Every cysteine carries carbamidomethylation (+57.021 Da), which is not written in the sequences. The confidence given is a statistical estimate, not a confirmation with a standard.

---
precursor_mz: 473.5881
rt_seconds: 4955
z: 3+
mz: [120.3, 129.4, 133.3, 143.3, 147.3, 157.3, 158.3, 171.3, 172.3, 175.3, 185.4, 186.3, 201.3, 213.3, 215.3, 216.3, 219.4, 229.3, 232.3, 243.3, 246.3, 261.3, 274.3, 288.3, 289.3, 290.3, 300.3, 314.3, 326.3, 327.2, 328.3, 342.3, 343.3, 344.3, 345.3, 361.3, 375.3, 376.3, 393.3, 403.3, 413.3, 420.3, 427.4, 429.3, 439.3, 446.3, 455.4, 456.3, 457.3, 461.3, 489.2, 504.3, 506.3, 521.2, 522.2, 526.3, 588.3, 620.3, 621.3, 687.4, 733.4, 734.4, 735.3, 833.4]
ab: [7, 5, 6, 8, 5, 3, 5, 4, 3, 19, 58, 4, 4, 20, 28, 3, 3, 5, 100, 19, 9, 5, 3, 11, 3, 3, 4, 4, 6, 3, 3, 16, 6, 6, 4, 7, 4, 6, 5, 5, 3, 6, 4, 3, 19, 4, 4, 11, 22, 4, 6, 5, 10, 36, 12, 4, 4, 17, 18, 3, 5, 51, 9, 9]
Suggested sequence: VLEIACLVTNMR, probability 0.99
Precursor mass error: +0.2 ppm; Intensity explained: 30%; From protein: Uncharacterized protein (SPN3US_0098, G5DEJ1); Location: 43-54; Organism: Salmonella phage; Residues the ladder does not order: V1-L2, A5-C6, N10-M11
Fragment matches: 175.3 -> y1, 185.4 -> a2, 213.3 -> b2, 288.3 -> y2-H2O, 314.3 -> a3, 342.3 -> b3, 420.3 -> y3, 455.4 -> b4, 521.2 -> y4, 522.2 -> y4 M+1, 620.3 -> y5, 733.4 -> y6

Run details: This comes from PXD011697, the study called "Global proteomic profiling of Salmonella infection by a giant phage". In terms of species, the sample is from Salmonella phage SPN3US. Conditions of this sample: material: cells; medium: M9CA medium with glucose. The protease here was trypsin. Analysis was carried out on Orbitrap Fusion Lumos. The fragment scans are low resolution (about ±0.5 m/z).